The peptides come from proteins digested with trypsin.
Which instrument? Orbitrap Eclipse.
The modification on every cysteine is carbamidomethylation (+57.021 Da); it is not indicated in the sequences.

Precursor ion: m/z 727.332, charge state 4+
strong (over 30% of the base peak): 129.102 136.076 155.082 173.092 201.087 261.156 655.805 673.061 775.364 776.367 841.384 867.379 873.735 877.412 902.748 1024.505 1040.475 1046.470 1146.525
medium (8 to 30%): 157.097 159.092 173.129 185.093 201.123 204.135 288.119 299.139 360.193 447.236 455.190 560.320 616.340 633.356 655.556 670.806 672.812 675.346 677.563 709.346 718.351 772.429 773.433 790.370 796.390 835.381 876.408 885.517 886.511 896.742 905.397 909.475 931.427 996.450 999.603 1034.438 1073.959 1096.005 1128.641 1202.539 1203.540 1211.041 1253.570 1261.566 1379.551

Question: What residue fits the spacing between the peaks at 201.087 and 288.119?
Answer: The distance between the peaks is 87.032, which fits the residue mass of serine (S), 87.032.

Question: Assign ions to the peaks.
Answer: {"y1-H2O": 129.102, "internal SP-CO": 157.097, "imm(W)": 159.092, "a2": 173.092, "internal TV-CO": 173.129, "internal SP": 185.093, "b2": 201.087, "internal TV": 201.123, "y2": 261.156, "b3": 288.119, "y3": 447.236, "y4": 560.320, "y22⁴⁺": 655.556, "y22⁴⁺ isotope": 655.805, "y5": 675.346, "y6": 790.370, "y21³⁺": 841.384, "y14²⁺": 867.379, "y22³⁺": 873.735, "y23³⁺": 902.748, "y7": 905.397, "y15²⁺": 931.427, "y8": 1034.438, "y17²⁺": 1046.470, "y18²⁺": 1096.005, "y19²⁺": 1146.525, "y20-NH3²⁺": 1202.539, "y20²⁺": 1211.041, "y21²⁺": 1261.566, "y11": 1379.551}

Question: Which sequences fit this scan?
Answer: AESPTETVTEKPEKSEEEDDDLWNK
Reliability: 0.99
Could also be: none close